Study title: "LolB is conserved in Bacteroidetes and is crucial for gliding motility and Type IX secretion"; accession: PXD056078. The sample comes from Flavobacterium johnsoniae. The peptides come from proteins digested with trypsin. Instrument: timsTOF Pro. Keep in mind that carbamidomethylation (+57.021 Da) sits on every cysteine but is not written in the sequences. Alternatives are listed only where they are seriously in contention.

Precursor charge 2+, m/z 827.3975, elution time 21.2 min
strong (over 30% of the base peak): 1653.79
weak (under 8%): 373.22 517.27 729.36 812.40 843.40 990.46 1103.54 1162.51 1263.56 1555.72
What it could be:
1. VKYTGDFNPDGSPTR | good, 90%
Monoisotopic mass: 1652.7794 Da
Bond coverage: 7 of 14
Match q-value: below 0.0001
Precursor neutral mass: 1652.780 Da
Order not fixed by the main ion series: V1-Y3, G5-D6, P9-D10, G11-S12, P13-R15
What each peak is: 373.22 is y3+ | 517.27 is y5+ | 729.36 is y7+ | 843.40 is y8+ | 990.46 is y9+ | 1162.51 is y11+ | 1263.56 is y12+ | 1653.79 is parent+